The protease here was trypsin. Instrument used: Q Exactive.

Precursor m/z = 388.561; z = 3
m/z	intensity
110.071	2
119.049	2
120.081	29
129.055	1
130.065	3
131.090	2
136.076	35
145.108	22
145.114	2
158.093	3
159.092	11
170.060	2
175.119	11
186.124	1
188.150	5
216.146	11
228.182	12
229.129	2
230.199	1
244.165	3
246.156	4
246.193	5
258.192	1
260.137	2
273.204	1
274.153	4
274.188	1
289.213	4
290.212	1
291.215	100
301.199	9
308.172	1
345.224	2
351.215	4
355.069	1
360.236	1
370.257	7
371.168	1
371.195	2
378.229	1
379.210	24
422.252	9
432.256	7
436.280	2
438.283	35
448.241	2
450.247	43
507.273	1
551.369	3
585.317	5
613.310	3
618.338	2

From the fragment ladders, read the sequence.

Converting the precursor at m/z 388.561 (3+) to neutral mass gives 1162.661 Da.

y-ion series, C-terminus onward, starting at 19.018 (water plus a proton):
y1 291.215: +272.197 = K(+144.10)
y2 438.283: +147.068 = F
y3 551.369: +113.086 = L/I
Whole peptide (MH+) minus the last y ion: 612.30 = a gap, not read here

Starting from a proton (1.007), the b series reads from the N-terminus:
b1 216.146: +215.139 = A with the terminal +144.10
b2 379.210: +163.064 = Y
b3 450.247: +71.037 = A
b4 613.310: +163.063 = Y
Spacing between the final b ion and MH+ minus water: 532.35 = a gap, not read here

The match is the peptide [iTRAQ4plex]-AYAYLFK[iTRAQ4plex]. Its calculated mass is 1162.663 Da. These steps cannot tell L from I.

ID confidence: confident, 99%
Marked peaks:
291.215,y1
450.247,b3
438.283,y2
136.076,imm Y
120.081,imm F
379.210,b2
145.108,tag ion
216.146,b1
422.252,a3
188.150,a1
585.317,a4
351.215,a2
613.310,b4
551.369,y3
274.188,y1-NH3
273.204,y1-H2O